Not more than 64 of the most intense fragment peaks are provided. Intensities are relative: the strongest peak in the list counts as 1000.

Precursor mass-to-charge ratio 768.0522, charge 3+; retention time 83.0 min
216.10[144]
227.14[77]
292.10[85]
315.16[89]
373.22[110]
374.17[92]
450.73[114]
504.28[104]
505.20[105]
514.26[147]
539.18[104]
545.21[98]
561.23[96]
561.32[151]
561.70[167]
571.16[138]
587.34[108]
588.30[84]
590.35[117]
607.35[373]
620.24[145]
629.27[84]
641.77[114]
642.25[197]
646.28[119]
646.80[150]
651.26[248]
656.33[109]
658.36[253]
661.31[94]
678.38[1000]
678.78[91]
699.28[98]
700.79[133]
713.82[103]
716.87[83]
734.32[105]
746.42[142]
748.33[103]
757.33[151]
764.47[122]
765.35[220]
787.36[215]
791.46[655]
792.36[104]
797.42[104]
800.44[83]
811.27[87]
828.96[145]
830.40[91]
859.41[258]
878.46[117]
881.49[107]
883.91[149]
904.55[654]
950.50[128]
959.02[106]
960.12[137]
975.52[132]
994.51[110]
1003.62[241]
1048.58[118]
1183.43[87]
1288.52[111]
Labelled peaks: {"607.35": "y5", "678.38": "y6", "791.46": "y7", "904.55": "y8", "1003.62": "y9", "800.44": "y15^2+", "828.96": "y16^2+", "878.46": "y17^2+", "216.10": "b2", "646.28": "b6", "1183.43": "b12-NH3"}
First choice: SQDSEVGDGTTTVVLLAAEFLK + a sodium ion in place of a proton (+21.982 Da) (site open) 40%

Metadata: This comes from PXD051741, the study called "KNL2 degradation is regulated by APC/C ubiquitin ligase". The biological material was derived from Arabidopsis thaliana. The proteins were cleaved with trypsin. The data come from maXis.